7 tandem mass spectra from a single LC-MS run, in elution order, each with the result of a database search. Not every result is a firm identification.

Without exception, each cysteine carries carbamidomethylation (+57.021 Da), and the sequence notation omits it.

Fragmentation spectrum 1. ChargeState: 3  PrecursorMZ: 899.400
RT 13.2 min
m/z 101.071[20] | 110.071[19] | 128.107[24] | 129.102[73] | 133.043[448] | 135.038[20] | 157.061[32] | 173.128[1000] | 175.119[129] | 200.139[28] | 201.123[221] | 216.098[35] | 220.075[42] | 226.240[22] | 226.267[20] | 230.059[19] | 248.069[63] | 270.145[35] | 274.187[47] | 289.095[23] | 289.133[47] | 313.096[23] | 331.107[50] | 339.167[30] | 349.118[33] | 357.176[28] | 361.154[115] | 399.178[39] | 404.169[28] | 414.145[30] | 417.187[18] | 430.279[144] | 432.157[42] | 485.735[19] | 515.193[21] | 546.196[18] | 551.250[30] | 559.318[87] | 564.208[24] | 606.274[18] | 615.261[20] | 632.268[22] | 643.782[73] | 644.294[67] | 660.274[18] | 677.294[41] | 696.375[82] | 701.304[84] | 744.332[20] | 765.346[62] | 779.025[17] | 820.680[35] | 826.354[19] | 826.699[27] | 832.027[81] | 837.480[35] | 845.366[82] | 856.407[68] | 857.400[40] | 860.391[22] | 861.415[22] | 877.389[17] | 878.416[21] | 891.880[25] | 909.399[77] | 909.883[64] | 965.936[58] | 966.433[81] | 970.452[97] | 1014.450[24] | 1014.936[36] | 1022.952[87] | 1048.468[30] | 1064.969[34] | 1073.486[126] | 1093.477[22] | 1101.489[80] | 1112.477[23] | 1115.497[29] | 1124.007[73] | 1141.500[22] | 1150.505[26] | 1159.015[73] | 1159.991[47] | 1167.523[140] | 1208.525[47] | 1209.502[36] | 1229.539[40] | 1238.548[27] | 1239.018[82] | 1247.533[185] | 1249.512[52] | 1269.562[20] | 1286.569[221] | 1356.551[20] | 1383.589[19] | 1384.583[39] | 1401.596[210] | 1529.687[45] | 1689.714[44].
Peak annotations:
mz,ion
101.071,imm Q
110.071,imm H
133.043,imm C(cam)
173.128,a2
175.119,y1
201.123,b2
216.098,internal-TN
220.075,internal-CS-CO
230.059,internal-CS-H2O
248.069,internal-CS
274.187,y2
289.095,internal-QC
289.133,internal-CK
331.107,internal-CST-H2O
349.118,internal-CST
361.154,b3
430.279,y4
432.157,internal-N(deam)GQM
485.735,y8++
551.250,y9++
559.318,y5
606.274,y10-H2O++
632.268,b6-H2O
643.782,y11++
696.375,y6
701.304,y12++
765.346,y13++
832.027,y21+++
845.366,y14++
856.407,y7
860.391,b8-NH3
909.399,y15++
965.936,y16++
966.433,y16++ 13C
970.452,y8
1014.450,y17-NH3++
1022.952,y17++
1064.969,y18-NH3++
1073.486,y18++
1101.489,y9
1115.497,y19-NH3++
1124.007,y19++
1159.015,y20-NH3++
1167.523,y20++
1229.539,y10
1238.548,y21-H2O++
1239.018,y21-NH3++
1247.533,y21++
1269.562,y11-NH3
1286.569,y11
1383.589,y12-H2O
1384.583,y12-NH3
1401.596,y12
1529.687,y13
1689.714,y14
ID: SICSTTNIQCKN(deam)GQMNCHEGVVR isolated at M+2
Confidence: fairly confident, 90%
Close rivals: none close
Modified residues: deamidation on N12
Chemical formula: C105H176N36O39S4
Backbone bonds with an ion: 20 of 22
Neutral mass: 2695.178 Da (M+2 peak)

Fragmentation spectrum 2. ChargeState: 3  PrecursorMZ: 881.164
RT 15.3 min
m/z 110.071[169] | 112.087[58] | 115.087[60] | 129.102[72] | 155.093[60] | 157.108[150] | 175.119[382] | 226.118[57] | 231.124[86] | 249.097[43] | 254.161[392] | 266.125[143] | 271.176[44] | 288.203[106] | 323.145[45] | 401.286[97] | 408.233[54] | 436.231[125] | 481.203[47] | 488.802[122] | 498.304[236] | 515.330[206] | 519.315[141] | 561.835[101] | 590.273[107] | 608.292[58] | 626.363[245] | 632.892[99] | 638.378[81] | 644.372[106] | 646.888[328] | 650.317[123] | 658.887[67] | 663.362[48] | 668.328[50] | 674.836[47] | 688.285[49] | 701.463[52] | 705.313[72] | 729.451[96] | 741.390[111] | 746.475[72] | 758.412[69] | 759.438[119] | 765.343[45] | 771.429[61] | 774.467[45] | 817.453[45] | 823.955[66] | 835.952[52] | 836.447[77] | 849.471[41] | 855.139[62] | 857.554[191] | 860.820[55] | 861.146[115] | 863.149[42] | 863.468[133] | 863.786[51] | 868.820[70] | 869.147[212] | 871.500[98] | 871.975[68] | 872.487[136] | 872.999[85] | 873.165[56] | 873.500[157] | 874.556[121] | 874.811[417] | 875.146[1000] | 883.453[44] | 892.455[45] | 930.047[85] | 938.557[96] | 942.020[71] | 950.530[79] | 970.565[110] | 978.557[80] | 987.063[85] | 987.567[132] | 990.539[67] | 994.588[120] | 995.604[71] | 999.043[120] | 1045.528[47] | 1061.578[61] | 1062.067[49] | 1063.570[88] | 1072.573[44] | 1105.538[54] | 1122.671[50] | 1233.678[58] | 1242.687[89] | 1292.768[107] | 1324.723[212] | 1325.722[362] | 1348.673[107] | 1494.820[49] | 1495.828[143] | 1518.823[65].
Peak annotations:
mz,ion
112.087,imm R-NH3
157.108,y1-H2O
175.119,y1
226.118,internal-PGA
271.176,y2-NH3
288.203,y2
401.286,y3
650.317,b7-NH3
875.146,precursor-NH3+++
892.455,b10
978.557,y19-H2O++
987.567,y19++
1233.678,b25++
1242.687,y25++
ID: RDPGAAVPGAANASAQQPRTPILLIR isolated at M+1
Confidence: doubtful, 30%
Close rivals: FFITYIPFYGVLGSILFLNFIR isolated at M+1 - doubtful, 15%
Neutral mass: 2640.470 Da (M+1 peak)

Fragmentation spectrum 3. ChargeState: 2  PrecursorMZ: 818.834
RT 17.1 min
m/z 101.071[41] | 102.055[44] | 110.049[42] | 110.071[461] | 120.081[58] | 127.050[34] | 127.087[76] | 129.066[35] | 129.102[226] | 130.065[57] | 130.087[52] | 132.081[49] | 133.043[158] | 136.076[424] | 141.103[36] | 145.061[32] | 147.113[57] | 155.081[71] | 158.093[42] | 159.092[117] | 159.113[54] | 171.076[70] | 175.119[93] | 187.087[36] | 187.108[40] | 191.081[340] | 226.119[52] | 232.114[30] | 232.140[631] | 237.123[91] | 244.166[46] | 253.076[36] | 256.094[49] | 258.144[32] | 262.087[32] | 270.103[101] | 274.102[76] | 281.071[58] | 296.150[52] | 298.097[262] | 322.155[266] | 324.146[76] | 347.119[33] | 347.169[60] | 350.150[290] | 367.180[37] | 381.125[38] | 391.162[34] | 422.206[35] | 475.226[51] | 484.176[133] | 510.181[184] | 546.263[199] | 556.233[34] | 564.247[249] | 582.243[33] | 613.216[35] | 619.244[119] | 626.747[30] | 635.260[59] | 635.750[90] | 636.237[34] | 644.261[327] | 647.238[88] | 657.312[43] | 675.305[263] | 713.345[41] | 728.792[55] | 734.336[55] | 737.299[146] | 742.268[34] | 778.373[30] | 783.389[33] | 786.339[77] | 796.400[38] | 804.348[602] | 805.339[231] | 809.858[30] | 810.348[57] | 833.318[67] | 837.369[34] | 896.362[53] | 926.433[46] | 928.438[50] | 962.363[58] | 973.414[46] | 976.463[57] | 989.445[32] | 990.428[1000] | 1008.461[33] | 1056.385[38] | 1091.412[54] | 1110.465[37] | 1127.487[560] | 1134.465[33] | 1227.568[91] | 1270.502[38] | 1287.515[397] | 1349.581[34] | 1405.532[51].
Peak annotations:
mz,ion
101.071,imm Q
102.055,imm E
110.071,imm H
133.043,imm C(cam)
136.076,imm Y
158.093,y1-NH3
159.092,imm W
175.119,y1
232.140,y2
270.103,internal-CH-CO
296.150,internal-HW-CO
298.097,internal-CH
322.155,a2
324.146,internal-HW
347.119,internal-WC
347.169,y3
350.150,b2
475.226,y4
484.176,internal-WCH
510.181,b3
546.263,y5
564.247,y9++
613.216,internal-CHWE
619.244,a4
635.260,y10-H2O++
635.750,y10-NH3++
644.261,y10++
647.238,b4
675.305,y6
728.792,y11-NH3++
737.299,y11++
786.339,y7-H2O
804.348,y7
833.318,b5
962.363,b6
990.428,y8
1091.412,b7
1110.465,y9-NH3
1127.487,y9
1270.502,y10-NH3
1287.515,y10
1405.532,b10
ID: YWCHWEEAQN(deam)GR
Confidence: confident, 99%
Close rivals: none close
Modified residues: deamidation on N10
Chemical formula: C72H93N21O22S
Backbone bonds with an ion: 11 of 11
Neutral mass: 1635.653 Da

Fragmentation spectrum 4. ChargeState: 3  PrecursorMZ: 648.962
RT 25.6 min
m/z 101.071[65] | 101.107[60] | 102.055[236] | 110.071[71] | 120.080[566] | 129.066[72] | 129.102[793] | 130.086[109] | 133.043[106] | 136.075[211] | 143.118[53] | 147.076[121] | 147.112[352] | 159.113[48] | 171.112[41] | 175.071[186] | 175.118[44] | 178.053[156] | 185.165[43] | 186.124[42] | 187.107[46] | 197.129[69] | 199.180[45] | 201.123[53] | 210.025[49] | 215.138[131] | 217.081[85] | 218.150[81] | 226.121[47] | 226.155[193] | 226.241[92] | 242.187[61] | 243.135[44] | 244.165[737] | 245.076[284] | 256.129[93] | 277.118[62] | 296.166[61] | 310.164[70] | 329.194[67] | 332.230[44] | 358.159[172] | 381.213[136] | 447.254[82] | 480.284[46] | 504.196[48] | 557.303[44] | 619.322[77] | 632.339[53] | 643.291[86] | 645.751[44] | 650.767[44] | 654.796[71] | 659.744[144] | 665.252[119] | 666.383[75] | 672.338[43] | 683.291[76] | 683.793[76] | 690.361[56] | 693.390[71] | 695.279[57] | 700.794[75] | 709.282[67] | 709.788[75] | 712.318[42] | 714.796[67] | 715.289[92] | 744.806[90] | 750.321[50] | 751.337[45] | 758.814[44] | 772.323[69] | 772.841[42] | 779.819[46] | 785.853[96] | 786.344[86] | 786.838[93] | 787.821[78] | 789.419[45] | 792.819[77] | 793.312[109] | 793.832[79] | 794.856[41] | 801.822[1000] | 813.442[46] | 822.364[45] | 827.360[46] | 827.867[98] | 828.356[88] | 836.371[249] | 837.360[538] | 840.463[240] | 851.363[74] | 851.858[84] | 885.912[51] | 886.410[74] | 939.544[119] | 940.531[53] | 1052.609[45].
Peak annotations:
mz,ion
101.107,imm K
102.055,imm E
120.080,imm F
129.102,y1-H2O
130.086,y1-NH3
133.043,imm C(cam)
147.076,a2
147.112,y1
175.071,b2
226.155,y2-H2O
244.165,y2
256.129,b3-H2O
643.291,precursor-NH3+++
712.318,y13++
785.853,y14++
827.360,y15-H2O++
827.867,y15-NH3++
836.371,y15++
885.912,y16++
886.410,y16++ 13C
ID: SSVTFDCSLGPEVANVPK and a calcium ion in place of two protons (+37.947 Da), position not fixed by the fragments
Confidence: tentative, 40%
Close rivals: none close
Neutral mass: 1943.864 Da

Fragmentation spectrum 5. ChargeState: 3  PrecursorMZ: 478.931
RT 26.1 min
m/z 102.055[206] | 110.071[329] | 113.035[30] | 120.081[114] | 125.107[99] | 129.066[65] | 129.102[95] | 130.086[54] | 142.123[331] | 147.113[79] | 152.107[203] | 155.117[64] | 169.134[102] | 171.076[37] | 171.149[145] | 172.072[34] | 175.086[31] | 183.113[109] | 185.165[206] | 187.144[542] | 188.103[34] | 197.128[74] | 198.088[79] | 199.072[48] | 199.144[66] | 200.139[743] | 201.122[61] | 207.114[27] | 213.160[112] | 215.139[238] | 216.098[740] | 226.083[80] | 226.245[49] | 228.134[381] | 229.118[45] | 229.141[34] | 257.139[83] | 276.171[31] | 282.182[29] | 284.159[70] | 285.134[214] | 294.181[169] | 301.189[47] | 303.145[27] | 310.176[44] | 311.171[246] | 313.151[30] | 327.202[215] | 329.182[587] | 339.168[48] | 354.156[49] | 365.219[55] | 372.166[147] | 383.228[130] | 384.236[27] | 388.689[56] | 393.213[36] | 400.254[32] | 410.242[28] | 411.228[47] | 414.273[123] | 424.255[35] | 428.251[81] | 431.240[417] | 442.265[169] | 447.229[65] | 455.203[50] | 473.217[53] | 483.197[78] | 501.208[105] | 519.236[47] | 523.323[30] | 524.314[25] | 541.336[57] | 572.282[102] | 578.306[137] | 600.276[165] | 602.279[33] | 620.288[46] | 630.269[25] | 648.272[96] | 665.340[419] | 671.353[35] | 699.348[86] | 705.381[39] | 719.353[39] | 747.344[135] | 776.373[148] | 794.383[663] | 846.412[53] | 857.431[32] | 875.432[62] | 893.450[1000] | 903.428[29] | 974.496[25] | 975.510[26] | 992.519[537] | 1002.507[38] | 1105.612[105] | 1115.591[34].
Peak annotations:
mz,ion
102.055,imm E
110.071,imm H
120.081,imm F
129.102,y1-H2O
130.086,y1-NH3
147.113,y1
171.149,internal-VV-CO
185.165,internal-LV-CO
187.144,a2
188.103,internal-TN-CO
197.128,b2-H2O
198.088,internal-TN-H2O
199.144,internal-VV
200.139,internal-NL-CO
201.122,internal-VE-CO
213.160,internal-LV
215.139,b2
216.098,internal-TN
228.134,internal-NL
229.118,internal-VE
257.139,internal-FH-CO
276.171,y2-H2O
285.134,internal-FH
294.181,y2
301.189,a3
311.171,b3-H2O
327.202,internal-NLV
329.182,b3
354.156,internal-SFH-H2O
372.166,internal-SFH
388.689,y6-H2O++
414.273,a4
424.255,b4-H2O
428.251,internal-TNLV
431.240,y3
442.265,b4
447.229,y7++
501.208,internal-ESFH
519.236,internal-SFHF
523.323,b5-H2O
541.336,b5
578.306,y4
665.340,y5
776.373,y6-H2O
794.383,y6
875.432,y7-H2O
893.450,y7
992.519,y8
1105.612,y9
ID: LTNLVVESFHFK isolated at M+1
Confidence: confident, 99%
Close rivals: none close
Modified residues: none
Chemical formula: C68H104N16O18
Backbone bonds with an ion: 10 of 11
Neutral mass: 1433.771 Da (M+1 peak)

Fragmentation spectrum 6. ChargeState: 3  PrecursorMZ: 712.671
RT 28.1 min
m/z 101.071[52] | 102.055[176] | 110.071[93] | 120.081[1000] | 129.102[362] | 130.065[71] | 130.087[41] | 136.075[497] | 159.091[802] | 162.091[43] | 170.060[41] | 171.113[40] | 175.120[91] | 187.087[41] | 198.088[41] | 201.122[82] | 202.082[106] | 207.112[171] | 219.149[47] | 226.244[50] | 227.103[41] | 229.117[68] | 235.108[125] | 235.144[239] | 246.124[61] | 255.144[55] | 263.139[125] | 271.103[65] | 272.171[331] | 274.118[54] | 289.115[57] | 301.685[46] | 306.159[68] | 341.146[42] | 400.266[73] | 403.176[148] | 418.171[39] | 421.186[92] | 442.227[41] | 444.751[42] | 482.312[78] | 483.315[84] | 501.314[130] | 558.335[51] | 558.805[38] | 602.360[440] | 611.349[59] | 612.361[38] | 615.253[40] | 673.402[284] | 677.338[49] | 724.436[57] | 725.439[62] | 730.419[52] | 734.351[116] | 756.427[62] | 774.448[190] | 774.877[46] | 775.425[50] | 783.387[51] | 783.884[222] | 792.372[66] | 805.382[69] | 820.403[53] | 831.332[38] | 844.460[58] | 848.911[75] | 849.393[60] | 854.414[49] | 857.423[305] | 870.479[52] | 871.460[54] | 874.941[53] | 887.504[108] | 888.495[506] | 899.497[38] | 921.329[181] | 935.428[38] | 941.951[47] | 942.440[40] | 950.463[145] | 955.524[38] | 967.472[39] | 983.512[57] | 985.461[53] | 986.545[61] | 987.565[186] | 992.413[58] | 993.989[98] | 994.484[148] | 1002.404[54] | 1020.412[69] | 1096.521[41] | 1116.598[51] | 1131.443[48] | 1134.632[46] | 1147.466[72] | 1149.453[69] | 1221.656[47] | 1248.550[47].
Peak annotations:
mz,ion
102.055,imm E
120.081,imm F
159.091,imm W
175.120,y1
201.122,internal-VE-CO
207.112,a2
229.117,internal-VE
235.108,b2
246.124,internal-SW-CO
255.144,y2-NH3
272.171,y2
274.118,internal-SW
301.685,y5++
400.266,y3
403.176,b3-H2O
421.186,b3
442.227,internal-VEVN
444.751,y8++
501.314,y4
558.805,y10++
602.360,y5
673.402,y6
756.427,y7-H2O
774.448,y7
849.393,y15-H2O++
870.479,y8-H2O
871.460,y8-NH3
888.495,y8
921.329,b7
942.440,y16-H2O++
987.565,y9
992.413,a8
1002.404,b8-H2O
1020.412,b8
1116.598,y10
1131.443,b9-H2O
1149.453,b9
ID: FSWFVDDVEVNTATTKPR plus an aluminium ion in place of three protons (+23.958 Da), site not determined
Confidence: fairly confident, 90%
Close rivals: none close
Neutral mass: 2134.991 Da

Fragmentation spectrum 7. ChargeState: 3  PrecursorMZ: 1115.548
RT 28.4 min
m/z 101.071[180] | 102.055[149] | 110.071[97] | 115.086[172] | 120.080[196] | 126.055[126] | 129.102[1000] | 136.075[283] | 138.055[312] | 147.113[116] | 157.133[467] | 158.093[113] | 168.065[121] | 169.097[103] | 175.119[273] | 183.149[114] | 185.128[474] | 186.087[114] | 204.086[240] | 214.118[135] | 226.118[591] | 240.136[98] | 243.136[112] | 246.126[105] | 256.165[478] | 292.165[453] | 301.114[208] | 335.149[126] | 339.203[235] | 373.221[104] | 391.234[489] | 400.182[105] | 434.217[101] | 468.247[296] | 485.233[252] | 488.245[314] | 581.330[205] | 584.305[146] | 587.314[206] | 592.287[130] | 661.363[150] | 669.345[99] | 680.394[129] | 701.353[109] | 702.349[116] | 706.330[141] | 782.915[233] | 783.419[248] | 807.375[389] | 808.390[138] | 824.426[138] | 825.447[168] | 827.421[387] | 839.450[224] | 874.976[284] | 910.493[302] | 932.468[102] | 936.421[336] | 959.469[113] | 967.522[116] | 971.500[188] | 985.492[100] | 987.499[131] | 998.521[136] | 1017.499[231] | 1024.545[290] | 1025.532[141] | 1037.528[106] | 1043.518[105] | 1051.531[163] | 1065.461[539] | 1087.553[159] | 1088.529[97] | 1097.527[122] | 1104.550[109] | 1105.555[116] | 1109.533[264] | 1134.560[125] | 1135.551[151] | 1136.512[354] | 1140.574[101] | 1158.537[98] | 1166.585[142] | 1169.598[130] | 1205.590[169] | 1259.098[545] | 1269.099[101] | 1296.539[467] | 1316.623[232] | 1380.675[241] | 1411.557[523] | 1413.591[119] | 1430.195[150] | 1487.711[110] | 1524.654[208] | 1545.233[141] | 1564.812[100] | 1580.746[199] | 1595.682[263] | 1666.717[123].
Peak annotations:
mz,ion
102.055,imm E
157.133,a2
158.093,y1-NH3
169.097,internal-PA
175.119,y1
185.128,b2
186.087,internal-AN
256.165,b3
301.114,internal-AND
335.149,y2
400.182,internal-ANDV
434.217,y3
485.233,b5
584.305,b6
592.287,y5
669.345,b12++
706.330,y6
782.915,b14++
783.419,b14++ 13C
807.375,y7
827.421,b8
839.450,b15++
874.976,b16++
910.493,b17++
936.421,y8
1024.545,b19++
1065.461,y9
1104.550,b20++
1109.533,precursor-NH3+++
1136.512,y10
1169.598,b10
1259.098,y22++
1296.539,y11
1316.623,y23++
1380.675,y24++
1411.557,y12
1430.195,y25++
1487.711,y26++
1524.654,y13
1564.812,b14
1595.682,y14
1666.717,y15
ID: ALANDVKDWRPALNLAALDCAEETNSAVCR isolated at M+1
Confidence: confident, 99%
Close rivals: none close
Modified residues: only the fixed ones
Chemical formula: C140H227N43O48S2
Backbone bonds with an ion: 24 of 29
Neutral mass: 3343.622 Da (M+1 peak)

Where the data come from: Proteins were cut into peptides with trypsin. Measurements were performed with Orbitrap Exploris 480 as the instrument.